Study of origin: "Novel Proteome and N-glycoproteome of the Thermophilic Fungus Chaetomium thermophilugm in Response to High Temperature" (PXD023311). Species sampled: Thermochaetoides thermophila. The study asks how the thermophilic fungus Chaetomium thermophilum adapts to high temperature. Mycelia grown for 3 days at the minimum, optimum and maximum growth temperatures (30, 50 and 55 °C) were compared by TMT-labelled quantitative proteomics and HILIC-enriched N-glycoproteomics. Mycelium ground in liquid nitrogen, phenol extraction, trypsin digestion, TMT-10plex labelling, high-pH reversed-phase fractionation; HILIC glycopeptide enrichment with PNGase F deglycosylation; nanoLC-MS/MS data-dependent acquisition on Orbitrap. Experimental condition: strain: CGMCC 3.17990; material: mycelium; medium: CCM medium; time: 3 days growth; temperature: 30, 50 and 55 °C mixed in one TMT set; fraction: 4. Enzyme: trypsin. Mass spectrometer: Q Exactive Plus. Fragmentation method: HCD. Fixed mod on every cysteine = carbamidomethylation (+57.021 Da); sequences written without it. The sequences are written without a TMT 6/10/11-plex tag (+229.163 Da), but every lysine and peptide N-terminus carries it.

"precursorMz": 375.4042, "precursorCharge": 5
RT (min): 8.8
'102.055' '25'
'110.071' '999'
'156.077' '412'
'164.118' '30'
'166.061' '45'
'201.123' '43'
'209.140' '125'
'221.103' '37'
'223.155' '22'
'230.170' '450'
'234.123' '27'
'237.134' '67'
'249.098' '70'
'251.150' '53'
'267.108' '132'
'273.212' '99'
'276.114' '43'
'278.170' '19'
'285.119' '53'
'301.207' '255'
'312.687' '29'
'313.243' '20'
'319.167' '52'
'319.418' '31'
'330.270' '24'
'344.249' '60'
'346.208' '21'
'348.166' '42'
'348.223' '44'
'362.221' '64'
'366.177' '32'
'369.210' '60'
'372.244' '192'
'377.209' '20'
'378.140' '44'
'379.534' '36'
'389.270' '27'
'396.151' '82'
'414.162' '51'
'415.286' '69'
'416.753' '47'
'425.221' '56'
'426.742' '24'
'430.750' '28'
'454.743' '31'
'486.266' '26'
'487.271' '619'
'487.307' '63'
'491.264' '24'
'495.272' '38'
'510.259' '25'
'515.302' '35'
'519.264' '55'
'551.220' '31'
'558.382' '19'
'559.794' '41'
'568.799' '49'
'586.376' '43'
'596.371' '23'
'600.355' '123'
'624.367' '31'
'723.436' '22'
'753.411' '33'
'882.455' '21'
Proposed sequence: AADLHVEKHEEH
Confidence: high, 99%
Close rivals: -
Molecular formula: C76[13C]8H131N21[15N]2O25 | Monoisotopic mass: 1871.9896 Da | Cleavages seen: 11 of 11 | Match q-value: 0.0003 | Protein match: Uncharacterized protein (CTHT_0002640, G0RZE1) | Protein positions: 80-91 | Organism: Chaetomium thermophilum | Measured neutral mass: 1871.985 Da | Order not shown by the fragments: none
Annotation:
m/z 156.077: y1
m/z 285.119: y2
m/z 414.162: y3
m/z 551.220: y4
m/z 276.114: y4^2
m/z 454.743: y5^2
m/z 519.264: y6^2
m/z 568.799: y7^2
m/z 379.534: y7^3
m/z 425.221: y8^3
m/z 301.207: b1
m/z 372.244: b2
m/z 487.271: b3
m/z 600.355: b4
m/z 369.210: b5^2
m/z 267.108: y2-H2O
m/z 396.151: y3-H2O
m/z 510.259: y6-H2O^2
m/z 559.794: y7-H2O^2
m/z 273.212: a1
m/z 344.249: a2
m/z 209.140: HV-CO internal
m/z 223.155: LH-CO internal
m/z 237.134: HV internal
m/z 251.150: LH internal
m/z 366.177: DLH internal
m/z 487.307: EK internal
m/z 586.376: VEK internal
m/z 624.367: EKH internal
m/z 723.436: HVEK internal
m/z 753.411: EKHE internal
m/z 102.055: immonium E
m/z 110.071: immonium H
m/z 230.170: cleaved tag